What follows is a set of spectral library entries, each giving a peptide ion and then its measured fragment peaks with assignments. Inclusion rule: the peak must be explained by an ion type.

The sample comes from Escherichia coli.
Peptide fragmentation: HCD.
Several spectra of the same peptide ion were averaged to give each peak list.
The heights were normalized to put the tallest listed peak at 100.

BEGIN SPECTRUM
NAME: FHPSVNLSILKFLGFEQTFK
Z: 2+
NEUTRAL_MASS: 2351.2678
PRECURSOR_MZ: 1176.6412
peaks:
228.133 5 = int. NL
257.141 15 = a2
285.135 74 = b2
294.181 5 = y2
395.230 8 = y3
398.204 11 = int. PSVN
511.289 11 = int. PSVNL
523.288 8 = y4
550.278 8 = b5-H2O
598.323 5 = int. PSVNLS
652.333 7 = y5
682.329 7 = b6
795.415 10 = b7
799.398 6 = y6
856.421 23 = y7
882.447 5 = b8
969.505 14 = y8
977.527 8 = b9-H2O
995.537 8 = b9
1026.075 12 = y18-NH3++
1034.581 100 = y18++
1103.112 5 = y19++
1103.608 9 = y19++ isotope
1108.615 10 = b10
1116.574 24 = y9
1167.631 8 = precursor-H2O++
1236.712 5 = b11
1244.669 19 = y10
1357.754 20 = y11
1470.829 9 = y12
1496.863 5 = b13
1557.870 20 = y13
1670.953 7 = y14
1784.999 13 = y15
1971.098 5 = y17
2068.166 30 = y18
END SPECTRUM
Assignment confidence: secure

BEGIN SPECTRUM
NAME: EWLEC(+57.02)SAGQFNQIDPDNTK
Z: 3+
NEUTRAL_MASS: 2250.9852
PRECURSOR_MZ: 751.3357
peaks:
159.092 6 = imm W
186.087 9 = int. GQ
243.108 8 = int. NQ
243.133 11 = int. LE
248.161 5 = y2
257.124 3 = int. AGQ
262.118 8 = int. FN
288.133 17 = a2
298.118 16 = b2-H2O
316.129 20 = b2
327.130 7 = int. PDN
344.157 3 = int. SAGQ
362.203 14 = y3
403.163 3 = int. LEC(+57.02)
411.202 13 = b3-H2O
428.178 6 = int. PDNT
429.212 7 = b3
477.229 6 = y4
540.245 8 = b4-H2O
556.273 6 = y5-H2O
557.258 8 = y5-NH3
574.282 100 = y5
671.299 3 = y6-H2O
689.308 42 = y6
802.393 22 = y7
876.346 3 = b7
913.425 7 = y8-NH3
1027.467 3 = y9-NH3
1044.493 7 = y9
1061.435 5 = b9
END SPECTRUM
Assignment confidence: secure

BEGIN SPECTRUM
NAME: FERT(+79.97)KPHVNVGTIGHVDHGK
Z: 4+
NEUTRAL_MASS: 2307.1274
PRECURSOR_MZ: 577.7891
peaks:
186.124 29 = y2-H2O
204.134 44 = y2
209.140 8 = int. HV-CO
235.119 15 = int. PH
237.135 8 = int. HV
253.093 14 = int. DH
323.182 10 = y3-H2O
337.672 9 = y6-H2O++
341.193 64 = y3
346.677 32 = y6++
375.188 23 = y7++
439.736 47 = b7-H3PO4++
456.220 30 = y4
489.269 31 = b8-H3PO4++
510.763 13 = y10++
516.256 11 = b4-H3PO4
537.278 13 = y5-H2O
546.291 13 = b9-H3PO4++
553.295 88 = precursor-H3PO4++++
553.546 100 = precursor-H3PO4++++ isotope
555.289 54 = y5
595.826 16 = b10-H3PO4++
617.320 11 = y12++
624.333 43 = b11-H3PO4++
644.352 22 = b5-H3PO4
673.325 9 = b11++
674.861 39 = b12-H3PO4++
692.347 21 = y6
714.842 16 = b12-H2O++
723.848 13 = b12++
731.354 10 = y7-H2O
749.369 55 = y7
759.913 39 = b14-H3PO4++
808.901 12 = b14++
862.452 11 = y8
878.465 9 = b7-H3PO4
935.488 8 = b17-H3PO4++
1020.522 15 = y10
END SPECTRUM
Assignment confidence: secure